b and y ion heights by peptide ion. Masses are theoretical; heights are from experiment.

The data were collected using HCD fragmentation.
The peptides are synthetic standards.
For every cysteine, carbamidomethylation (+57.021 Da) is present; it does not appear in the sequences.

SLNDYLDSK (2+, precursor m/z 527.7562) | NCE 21
147.1128: I = 0.01 y1
201.1234: I = 0.40 b2
234.1448: I = 0.09 y2
315.1663: I = 0.03 b3
349.1718: I = 0.07 y3
427.6982: I = 0.09 y7^2
430.1932: I = 0.04 b4
462.2558: I = 0.06 y4
484.2402: I = 0.04 y8^2
593.2566: I = 0.02 b5
625.3192: I = 0.09 y5
706.3406: I = 0.01 b6
740.3461: I = 0.15 y6
821.3676: I = 0.03 b7
854.3890: I = 1.00 y7

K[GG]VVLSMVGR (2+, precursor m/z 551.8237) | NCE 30
175.1190: I = 0.04 y1
232.1404: I = 0.06 y2
331.2088: I = 0.04 y3
342.2136: I = 0.17 b2
441.2820: I = 0.16 b3
462.2493: I = 0.06 y4
549.2814: I = 0.26 y5
554.3660: I = 0.06 b4
641.3981: I = 0.01 b5
662.3654: I = 0.46 y6
761.4338: I = 1.00 y7
772.4386: I = 0.01 b6
860.5023: I = 0.15 y8
871.5070: I = 0.01 b7

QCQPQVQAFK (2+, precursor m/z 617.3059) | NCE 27
147.1128: I = 0.09 y1
289.0965: I = 0.24 b2
294.1812: I = 0.11 y2
365.2183: I = 0.12 y3
409.2320: I = 0.24 y7^2
417.1551: I = 0.11 b3
473.2613: I = 0.02 y8^2
493.2769: I = 0.16 y4
514.2078: I = 0.02 b4
553.2766: I = 0.02 y9^2
592.3453: I = 0.11 y5
720.4039: I = 0.04 y6
741.3348: I = 0.02 b6
817.4567: I = 1.00 y7
869.3934: I = 0.01 b7
940.4305: I = 0.01 b8
945.5153: I = 0.13 y8
1087.4989: I = 0.01 b9
1105.5459: I = 0.03 y9

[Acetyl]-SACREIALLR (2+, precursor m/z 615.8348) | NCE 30
175.1190: I = 1.00 y1
288.2030: I = 0.13 y2
361.1176: I = 0.03 b3
380.1763: I = 0.03 b6^2
401.2871: I = 0.11 y3
415.6949: I = 0.10 b7^2
435.7796: I = 0.06 y7^2
472.3242: I = 0.24 y4
515.7949: I = 0.06 y8^2
517.2188: I = 0.08 b4
551.3135: I = 0.05 y9^2
585.4083: I = 0.28 y5
646.2614: I = 0.15 b5
714.4509: I = 0.28 y6
759.3454: I = 0.12 b6
830.3825: I = 0.30 b7
943.4666: I = 0.43 b8
1056.5507: I = 0.55 b9

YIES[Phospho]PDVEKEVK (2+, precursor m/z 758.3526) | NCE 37
147.1128: I = 1.00 y1
246.1812: I = 0.84 y2
277.1547: I = 0.72 b2
375.2238: I = 0.27 y3
472.2584: I = 0.18 y8^2
503.3188: I = 0.70 y4
632.3614: I = 0.59 y5
731.4298: I = 0.61 y6
846.4567: I = 0.35 y7
943.5095: I = 0.85 y8

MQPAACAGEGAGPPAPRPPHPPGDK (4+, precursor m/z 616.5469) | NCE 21
260.1064: I = 0.39 b2
428.1962: I = 0.04 b4
454.9141: I = 0.37 y13^3
473.9212: I = 0.14 y14^3
497.6003: I = 0.04 y15^3
499.2333: I = 0.07 b5
513.2667: I = 0.04 y5
516.6074: I = 0.11 y16^3
549.2961: I = 0.02 y10^2
559.6216: I = 0.04 y17^3
578.6288: I = 0.07 y18^3
602.3078: I = 0.05 y19^3
633.3411: I = 0.19 y12^2
659.2640: I = 0.11 b6
681.8675: I = 0.65 y13^2
710.3782: I = 0.56 y14^2
730.3011: I = 0.11 b7
735.3604: I = 1.00 y23^3
745.8968: I = 0.14 y15^2
774.4075: I = 0.49 y16^2
787.3226: I = 0.07 b8
838.9288: I = 0.07 y17^2
867.4395: I = 0.12 y18^2
902.9581: I = 0.02 y19^2
916.3652: I = 0.05 b9
973.3866: I = 0.07 b10
1044.4237: I = 0.04 b11
1101.4452: I = 0.07 b12

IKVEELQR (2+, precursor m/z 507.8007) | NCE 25
175.1190: I = 0.04 y1
242.1863: I = 0.31 b2
303.1775: I = 0.02 y2
341.2547: I = 0.09 b3
416.2616: I = 0.04 y3
451.2587: I = 0.39 y7^2
470.2973: I = 0.02 b4
545.3042: I = 0.09 y4
674.3468: I = 0.28 y5
773.4152: I = 1.00 y6
840.4825: I = 0.01 b7
901.5101: I = 0.03 y7

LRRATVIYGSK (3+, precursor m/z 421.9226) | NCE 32
147.1128: I = 0.54 y1
234.1448: I = 0.17 y2
291.1663: I = 0.14 y3
349.2270: I = 0.24 b6^2
405.7690: I = 0.78 b7^2
454.2296: I = 0.21 y4
487.3007: I = 0.43 b8^2
515.8115: I = 1.00 b9^2
559.3275: I = 0.36 b10^2
567.3137: I = 0.21 y5

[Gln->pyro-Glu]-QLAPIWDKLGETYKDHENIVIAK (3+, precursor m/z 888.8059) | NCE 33
147.1128: I = 0.72 y1
218.1499: I = 1.00 y2
225.1234: I = 0.09 b2
296.1605: I = 0.09 b3
331.2340: I = 0.56 y3
393.2133: I = 0.43 b4
430.3024: I = 0.22 y4
462.2691: I = 0.11 y8^2
506.2973: I = 0.35 b5
519.7825: I = 0.04 y9^2
543.3865: I = 0.05 y5
583.8300: I = 0.10 y10^2
657.4294: I = 0.12 y6
665.3617: I = 0.09 y11^2
692.3766: I = 0.23 b6
715.8856: I = 0.14 y12^2
780.4069: I = 0.05 y13^2
786.4720: I = 0.10 y7
807.4036: I = 0.07 b7
808.9175: I = 0.29 y14^2
871.4434: I = 0.09 b15^2
923.5309: I = 0.20 y8
929.5071: I = 0.24 y16^2
935.4985: I = 0.05 b8
939.9729: I = 0.08 b16^2
987.0206: I = 0.20 y17^2
1038.5579: I = 0.26 y9
1048.5826: I = 0.11 b9
1061.5156: I = 0.17 b18^2
1080.0602: I = 0.36 y18^2
1105.6040: I = 0.06 b10
1118.0576: I = 0.17 b19^2
1166.6528: I = 0.12 y10
1185.1287: I = 0.08 y20^2
1329.7162: I = 0.06 y11
1616.8279: I = 0.06 y14

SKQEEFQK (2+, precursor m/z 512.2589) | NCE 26
147.1128: I = 0.22 y1
216.1343: I = 0.71 b2
275.1714: I = 0.07 y2
344.1928: I = 0.18 b3
375.1768: I = 0.01 b6^2
404.6954: I = 0.02 y6^2
422.2398: I = 0.17 y3
439.2061: I = 0.01 b7^2
468.7429: I = 0.24 y7^2
473.2354: I = 0.07 b4
551.2824: I = 0.16 y4
602.2780: I = 0.09 b5
680.3250: I = 0.37 y5
749.3464: I = 0.08 b6
808.3835: I = 1.00 y6
877.4050: I = 0.11 b7

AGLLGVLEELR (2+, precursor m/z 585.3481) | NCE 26
175.1190: I = 0.04 y1
242.1499: I = 0.47 b3
288.2030: I = 0.03 y2
355.2340: I = 0.16 b4
412.2554: I = 0.10 b5
417.2456: I = 0.06 y3
464.7767: I = 0.14 y8^2
511.3239: I = 0.16 b6
521.3188: I = 0.05 y9^2
546.2882: I = 0.21 y4
624.4079: I = 0.05 b7
659.3723: I = 0.51 y5
753.4505: I = 0.01 b8
758.4407: I = 0.18 y6
815.4622: I = 1.00 y7
882.4931: I = 0.01 b9
928.5462: I = 0.22 y8

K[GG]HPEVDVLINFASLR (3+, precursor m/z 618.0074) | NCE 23
175.1190: I = 0.04 y1
288.2030: I = 0.02 y2
354.1954: I = 0.07 y6^2
375.2350: I = 0.14 y3
380.2041: I = 0.05 b2
446.2722: I = 0.27 y4
460.2352: I = 0.25 b7^2
467.2794: I = 0.05 y8^2
516.7773: I = 0.60 b8^2
573.3193: I = 0.28 b9^2
574.3271: I = 0.14 y10^2
593.3406: I = 0.28 y5
703.8750: I = 0.11 b11^2
705.3679: I = 0.03 b5
707.3835: I = 1.00 y6
739.3936: I = 0.05 b12^2
805.4385: I = 0.01 y14^2
820.4676: I = 0.35 y7
919.4632: I = 0.38 b7
933.5516: I = 0.07 y8
1032.5472: I = 0.42 b8
1145.6313: I = 0.05 b9
1147.6470: I = 0.03 y10

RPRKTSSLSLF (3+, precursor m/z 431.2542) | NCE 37
166.0863: I = 1.00 y1
254.1611: I = 0.02 b2
269.6823: I = 0.02 b4^2
279.1703: I = 0.07 y2
363.7221: I = 0.02 b6^2
407.2381: I = 0.13 b7^2
410.2623: I = 0.03 b3
463.7802: I = 0.24 b8^2
507.2962: I = 0.56 b9^2
563.8382: I = 0.10 b10^2
813.4689: I = 0.02 b7
926.5530: I = 0.02 b8
1013.5851: I = 0.01 b9